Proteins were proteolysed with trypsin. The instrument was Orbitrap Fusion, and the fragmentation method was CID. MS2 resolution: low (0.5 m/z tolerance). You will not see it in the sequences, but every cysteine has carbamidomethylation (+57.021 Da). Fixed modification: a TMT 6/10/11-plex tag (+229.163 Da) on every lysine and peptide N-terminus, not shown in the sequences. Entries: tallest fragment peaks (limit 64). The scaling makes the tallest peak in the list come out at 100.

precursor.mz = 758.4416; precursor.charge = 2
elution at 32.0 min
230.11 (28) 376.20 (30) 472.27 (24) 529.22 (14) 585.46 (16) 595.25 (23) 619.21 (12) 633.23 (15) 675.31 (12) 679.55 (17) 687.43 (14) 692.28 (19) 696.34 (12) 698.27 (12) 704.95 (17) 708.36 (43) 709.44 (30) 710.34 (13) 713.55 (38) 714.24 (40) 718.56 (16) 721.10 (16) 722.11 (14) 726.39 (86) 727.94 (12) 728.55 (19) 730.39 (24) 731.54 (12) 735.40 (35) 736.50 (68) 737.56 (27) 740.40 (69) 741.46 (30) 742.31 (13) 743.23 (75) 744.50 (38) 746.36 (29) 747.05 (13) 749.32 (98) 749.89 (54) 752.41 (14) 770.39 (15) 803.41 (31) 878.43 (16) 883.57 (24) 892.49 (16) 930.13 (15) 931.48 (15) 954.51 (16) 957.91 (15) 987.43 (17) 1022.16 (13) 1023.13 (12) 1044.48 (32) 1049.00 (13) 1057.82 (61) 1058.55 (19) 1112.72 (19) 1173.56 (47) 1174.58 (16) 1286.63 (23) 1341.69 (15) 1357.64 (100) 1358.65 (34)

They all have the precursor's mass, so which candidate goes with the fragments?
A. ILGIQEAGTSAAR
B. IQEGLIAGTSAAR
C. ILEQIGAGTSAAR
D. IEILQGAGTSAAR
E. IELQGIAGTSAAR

Answer: E

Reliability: almost certain, 99%
Ion assignments: [(633.23, "y7"), (746.36, "y8"), (803.41, "y9"), (931.48, "y10"), (1044.48, "y11"), (1173.56, "y12"), (472.27, "b2"), (585.46, "b3"), (713.55, "b4"), (770.39, "b5"), (883.57, "b6"), (954.51, "b7"), (1112.72, "b9"), (1341.69, "b12"), (696.34, "b4-NH3"), (752.41, "b5-H2O"), (749.32, "p-H2O++"), (1174.58, "y12 M+1")]